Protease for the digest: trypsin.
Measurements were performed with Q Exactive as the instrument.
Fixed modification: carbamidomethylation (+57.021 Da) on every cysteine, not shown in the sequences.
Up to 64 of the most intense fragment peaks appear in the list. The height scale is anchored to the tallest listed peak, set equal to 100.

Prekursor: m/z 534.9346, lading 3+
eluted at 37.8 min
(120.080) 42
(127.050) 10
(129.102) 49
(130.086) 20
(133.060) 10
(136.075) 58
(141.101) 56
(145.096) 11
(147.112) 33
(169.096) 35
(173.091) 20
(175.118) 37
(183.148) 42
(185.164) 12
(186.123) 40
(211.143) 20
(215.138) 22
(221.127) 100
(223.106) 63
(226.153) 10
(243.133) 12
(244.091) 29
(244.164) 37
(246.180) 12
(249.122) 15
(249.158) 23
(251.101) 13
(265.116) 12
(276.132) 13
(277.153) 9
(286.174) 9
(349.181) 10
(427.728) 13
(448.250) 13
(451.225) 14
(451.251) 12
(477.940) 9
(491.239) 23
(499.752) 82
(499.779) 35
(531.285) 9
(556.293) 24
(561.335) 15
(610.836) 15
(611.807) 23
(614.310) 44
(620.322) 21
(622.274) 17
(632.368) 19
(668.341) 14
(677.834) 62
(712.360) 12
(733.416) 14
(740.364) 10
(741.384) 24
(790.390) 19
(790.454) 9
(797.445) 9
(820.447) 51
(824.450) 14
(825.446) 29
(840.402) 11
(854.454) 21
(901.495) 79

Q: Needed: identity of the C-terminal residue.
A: The residue is arginine (R).

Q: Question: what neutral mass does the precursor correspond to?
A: Applying (m/z − 1.00728) × 3 yields 1601.782 Da.

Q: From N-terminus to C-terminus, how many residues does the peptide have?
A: Peptide length = 13 residues.

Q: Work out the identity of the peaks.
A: imm F = 120.08; y1 = 175.12; a2 = 221.13; b2 = 249.12; y7^2 = 451.23; y8-17^2 = 491.24; y8^2 = 499.75; y9^2 = 556.29; y10-17^2 = 611.81; y10^2 = 620.32; y11^2 = 677.83

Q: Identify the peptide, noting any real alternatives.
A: TFDQLPPEESQRR
Probability: 0.99
Could also be: none